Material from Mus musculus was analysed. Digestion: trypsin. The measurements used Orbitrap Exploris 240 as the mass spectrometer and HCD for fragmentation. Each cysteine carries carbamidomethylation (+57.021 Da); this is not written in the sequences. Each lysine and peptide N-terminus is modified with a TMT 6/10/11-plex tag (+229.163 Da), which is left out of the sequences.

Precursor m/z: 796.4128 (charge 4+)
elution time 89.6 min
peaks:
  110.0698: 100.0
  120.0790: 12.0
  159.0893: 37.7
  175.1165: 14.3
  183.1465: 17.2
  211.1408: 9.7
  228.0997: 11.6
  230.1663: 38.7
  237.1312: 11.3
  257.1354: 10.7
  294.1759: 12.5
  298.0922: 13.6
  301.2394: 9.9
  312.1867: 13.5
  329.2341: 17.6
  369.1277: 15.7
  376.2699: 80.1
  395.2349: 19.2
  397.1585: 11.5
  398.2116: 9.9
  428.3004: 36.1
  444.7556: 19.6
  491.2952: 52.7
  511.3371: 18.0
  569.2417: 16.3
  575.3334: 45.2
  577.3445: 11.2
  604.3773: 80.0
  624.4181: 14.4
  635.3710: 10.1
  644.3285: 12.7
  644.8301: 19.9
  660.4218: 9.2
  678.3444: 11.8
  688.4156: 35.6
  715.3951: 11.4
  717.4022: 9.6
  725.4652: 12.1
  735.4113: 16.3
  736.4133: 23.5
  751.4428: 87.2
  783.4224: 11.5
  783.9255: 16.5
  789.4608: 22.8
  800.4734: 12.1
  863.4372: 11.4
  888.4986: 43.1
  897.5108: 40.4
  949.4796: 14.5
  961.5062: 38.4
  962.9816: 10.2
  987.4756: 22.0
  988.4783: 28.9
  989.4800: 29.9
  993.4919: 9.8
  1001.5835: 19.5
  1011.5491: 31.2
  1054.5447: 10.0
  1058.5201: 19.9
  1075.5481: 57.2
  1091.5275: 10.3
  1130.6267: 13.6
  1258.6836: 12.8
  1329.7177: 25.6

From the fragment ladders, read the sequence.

For precursor m/z 796.4128 and charge 4+: neutral mass 3181.622 Da.

Here is the y series, read from the C-terminus and starting from water plus a proton (19.018):
y1 376.2699: +357.2521 = K(+229.16)
y2 491.2952: +115.0253 = D
y3 604.3773: +113.0821 = L/I
y4 751.4428: +147.0655 = F
y5 888.4986: +137.0558 = H
y6 1001.5835: +113.0849 = L/I
y7 1130.6267: +129.0432 = E
y8 1258.6836: +128.0569 = Q
y9 1329.7177: +71.0341 = A
From the final y ion to the whole peptide (MH+): 1852.91 = an open gap

b ions in order from the N-terminus, measured from a proton (1.007):
b1 329.2341: +328.2268 = V with the terminal +229.16
b2 428.3004: +99.0663 = V
b3 575.3334: +147.0330 = M(+15.99)
b4 688.4156: +113.0822 = L/I
b5 789.4608: +101.0452 = T
b7 961.5062: +172.0454 = a gap that may be D + G (this step gives no order)
b8 1075.5481: +114.0419 = N

Across the two ladders, b 1075.5481 to the complement of y 1329.7177: 778.37 = an open gap

Reading, N- to C-terminus: VVM(ox)LT{172.0454}N{778.37}AQELHFLDK (unresolved stretches are given as masses). L = Leu or Ile.

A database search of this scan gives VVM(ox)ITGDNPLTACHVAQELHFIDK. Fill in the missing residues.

172.0454 = GD (calculated 172.048)
778.37 = PLTAC(cam)HV (calculated 778.380)
Calculated mass 3181.667 Da; observed 3181.622 Da.

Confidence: confident
Assigned peaks: 110.0698: immonium H | 120.0790: immonium F | 183.1465: int PL-CO | 211.1408: int PL | 230.1663: tag ion | 237.1312: int HV | 294.1759: y3-NH3(2+) | 298.0922: int CH | 301.2394: a1 | 312.1867: int PLT | 329.2341: b1 | 369.1277: int ACH | 376.2699: y1 | 397.1585: int CHV | 398.2116: int LHF | 428.3004: b2 | 444.7556: y5(2+) | 491.2952: y2 | 511.3371: b3-CH4SO | 575.3334: b3 | 604.3773: y3 | 624.4181: b4-CH4SO | 660.4218: a4 | 688.4156: b4 | 725.4652: b5-CH4SO | 751.4428: y4 | 783.4224: y11(2+) | 783.9255: y11(2+) M+1 | 789.4608: b5 | 863.4372: y12(2+) | 888.4986: y5 | 897.5108: b7-CH4SO | 949.4796: y14(2+) | 961.5062: b7 | 962.9816: b16(2+) | 1001.5835: y6 | 1011.5491: b8-CH4SO | 1054.5447: y16(2+) | 1058.5201: b8-NH3 | 1075.5481: b8 | 1091.5275: b18(2+) | 1130.6267: y7 | 1258.6836: y8 | 1329.7177: y9